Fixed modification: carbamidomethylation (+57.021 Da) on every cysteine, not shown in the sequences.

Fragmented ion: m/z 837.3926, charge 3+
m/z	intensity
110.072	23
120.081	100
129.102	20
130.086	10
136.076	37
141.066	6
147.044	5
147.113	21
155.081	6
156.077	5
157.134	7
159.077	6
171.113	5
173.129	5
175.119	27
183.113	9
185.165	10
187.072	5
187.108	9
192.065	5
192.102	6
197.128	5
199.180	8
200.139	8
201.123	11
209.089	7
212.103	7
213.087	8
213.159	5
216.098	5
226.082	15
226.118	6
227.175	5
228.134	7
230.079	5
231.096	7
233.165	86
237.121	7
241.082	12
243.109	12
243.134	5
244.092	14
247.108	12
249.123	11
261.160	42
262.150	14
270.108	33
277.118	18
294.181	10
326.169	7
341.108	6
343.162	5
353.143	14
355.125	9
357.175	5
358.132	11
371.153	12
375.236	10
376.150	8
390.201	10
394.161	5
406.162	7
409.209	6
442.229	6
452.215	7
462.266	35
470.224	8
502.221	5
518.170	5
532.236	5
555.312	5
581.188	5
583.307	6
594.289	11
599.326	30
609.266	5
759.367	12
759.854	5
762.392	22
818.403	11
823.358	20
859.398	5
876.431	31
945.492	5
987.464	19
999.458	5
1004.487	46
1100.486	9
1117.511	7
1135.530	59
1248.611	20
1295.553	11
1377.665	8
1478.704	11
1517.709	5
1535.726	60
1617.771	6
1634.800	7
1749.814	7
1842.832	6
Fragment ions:
imm. H	110.07
imm. F	120.08
imm. Y	136.08
internal-GT-H2O	141.07
internal-GT	159.08
internal-SL-CO	173.13
y1	175.12
internal-SL-H2O	183.11
internal-SL	201.12
internal-TE-H2O	213.09
internal-EN-CO	216.10
internal-EN-H2O	226.08
internal-TE	231.10
a2	233.17
internal-NQ	243.11
internal-EL	243.13
internal-EN	244.09
internal-FE-CO	249.12
b2	261.16
y2	262.15
internal-FE	277.12
internal-QDV	343.16
y3	375.24
b3	390.20
internal-FEE	406.16
y4	462.27
y5	599.33
y13-H2O++	759.37
y13-NH3++	759.85
y6	762.39
y7-NH3	859.40
y7	876.43
y8-NH3	987.46
y8	1004.49
y9-H2O	1117.51
y9	1135.53
y10	1248.61
y11	1377.67
y12	1478.70
y13-H2O	1517.71
y13	1535.73
y14-NH3	1617.77
y14	1634.80
y15	1749.81
Best candidate: LFEENQDVGTELMQNYHSLSR
Confidence: confident
Modified residues: none
Molecular formula: C107H164N30O38S
Monoisotopic mass: 2509.1544 Da
Precursor mass error: +0.6 ppm
Share of listed intensity explained: 65%
Bonds covered: 17 of 20
Protein's organism: Spodoptera frugiperda
Observed mass: 2509.156 Da

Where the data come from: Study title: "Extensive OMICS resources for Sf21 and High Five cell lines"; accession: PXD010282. The study's record names Spodoptera frugiperda and Trichoplusia ni. The sample: strain: Sf21; material: cells; extract: tryptic peptides, high pH reversed-phase prefractionated; method: MaxQuant Andromeda peak list, HCD FTMS. Digested with trypsin. Multiply charged fragments may be listed at their singly charged m/z, since the data were charge-deconvoluted.